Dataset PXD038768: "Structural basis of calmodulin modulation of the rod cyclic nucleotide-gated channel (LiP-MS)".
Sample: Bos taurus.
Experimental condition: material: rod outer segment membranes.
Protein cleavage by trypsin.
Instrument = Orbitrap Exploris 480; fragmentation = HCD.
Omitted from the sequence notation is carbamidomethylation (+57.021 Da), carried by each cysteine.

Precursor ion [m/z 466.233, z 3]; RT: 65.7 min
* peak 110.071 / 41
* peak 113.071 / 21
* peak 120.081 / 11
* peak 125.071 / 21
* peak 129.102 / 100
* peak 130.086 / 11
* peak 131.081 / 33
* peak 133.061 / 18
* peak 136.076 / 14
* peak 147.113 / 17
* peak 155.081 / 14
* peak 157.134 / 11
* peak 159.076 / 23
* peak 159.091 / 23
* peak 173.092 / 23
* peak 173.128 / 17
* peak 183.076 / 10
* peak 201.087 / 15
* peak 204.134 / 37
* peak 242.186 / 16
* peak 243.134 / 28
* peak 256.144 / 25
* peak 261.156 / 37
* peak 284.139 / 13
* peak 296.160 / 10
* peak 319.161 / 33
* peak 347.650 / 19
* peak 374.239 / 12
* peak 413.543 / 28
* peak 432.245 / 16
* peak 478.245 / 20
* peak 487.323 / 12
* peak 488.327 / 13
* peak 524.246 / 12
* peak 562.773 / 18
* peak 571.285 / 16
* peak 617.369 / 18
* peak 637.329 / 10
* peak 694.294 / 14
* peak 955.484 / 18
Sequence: GTPWGSEHLIN[Deamidated]GK (very high)
Modifications: deamidation on N11
Monoisotopic mass: 1395.6783 Da
Backbone bonds with an ion: 7 of 12
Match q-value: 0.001
Protein's organism: Bos taurus
Order not shown by the fragments: G1-T2, G5-L9
Peak annotations: 129.10 is y1-H2O | 110.07 is immonium H | 204.13 is y2 | 131.08 is a2 | 319.16 is y3 | 413.54 is y11(3+) | 159.08 is b2 | 159.09 is immonium W | 478.25 is y9(2+) | 955.48 is y9 | 562.77 is y10-NH3(2+) | 147.11 is y1 | 432.25 is y4 | 571.29 is y10(2+) | 694.29 is internal PWGSEH | 130.09 is y1-NH3